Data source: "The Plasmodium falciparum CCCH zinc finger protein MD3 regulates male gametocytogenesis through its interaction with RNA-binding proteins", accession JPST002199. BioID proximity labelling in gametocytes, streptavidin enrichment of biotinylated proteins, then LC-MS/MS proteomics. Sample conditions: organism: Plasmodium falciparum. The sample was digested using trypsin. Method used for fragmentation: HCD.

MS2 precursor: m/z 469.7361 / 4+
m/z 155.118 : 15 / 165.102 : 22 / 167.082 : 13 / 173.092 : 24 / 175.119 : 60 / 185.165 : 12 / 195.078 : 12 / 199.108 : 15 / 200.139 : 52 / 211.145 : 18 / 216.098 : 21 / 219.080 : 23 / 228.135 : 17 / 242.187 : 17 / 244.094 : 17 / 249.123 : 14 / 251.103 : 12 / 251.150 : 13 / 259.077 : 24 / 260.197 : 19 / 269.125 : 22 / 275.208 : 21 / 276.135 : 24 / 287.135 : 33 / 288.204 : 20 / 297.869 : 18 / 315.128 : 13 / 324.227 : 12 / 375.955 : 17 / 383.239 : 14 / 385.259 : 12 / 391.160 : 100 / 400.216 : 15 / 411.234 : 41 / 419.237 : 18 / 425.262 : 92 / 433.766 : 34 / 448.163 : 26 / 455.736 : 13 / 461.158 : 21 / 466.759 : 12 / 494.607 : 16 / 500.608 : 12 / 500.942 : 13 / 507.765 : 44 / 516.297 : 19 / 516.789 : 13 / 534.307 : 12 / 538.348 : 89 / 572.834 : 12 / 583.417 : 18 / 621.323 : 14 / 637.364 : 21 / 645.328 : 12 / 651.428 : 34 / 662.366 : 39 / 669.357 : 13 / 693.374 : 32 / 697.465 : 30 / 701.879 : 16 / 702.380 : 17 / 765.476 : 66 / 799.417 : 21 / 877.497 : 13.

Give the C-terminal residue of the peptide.
Lysine, written K.

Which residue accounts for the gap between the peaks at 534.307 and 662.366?
A residue mass of 128.059, that of glutamine (Q), matches the observed gap of 128.059.

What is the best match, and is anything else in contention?
* FQDMLNISQHQC[Carbamidomethyl]VKK | very strong

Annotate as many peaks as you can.
y2 at 275.208 | b2 at 276.135 | b3 at 391.160 | y6²⁺ at 400.216 | y7-NH3²⁺ at 455.736 | y8²⁺ at 507.765 | y4-H2O at 516.297 | y4 at 534.307 | y10²⁺ at 621.323 | y5 at 662.366 | y11-NH3²⁺ at 669.357

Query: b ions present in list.
b2 and b3.

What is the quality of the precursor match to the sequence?
Error in ppm: +1.2 (calculated m/z 469.7356).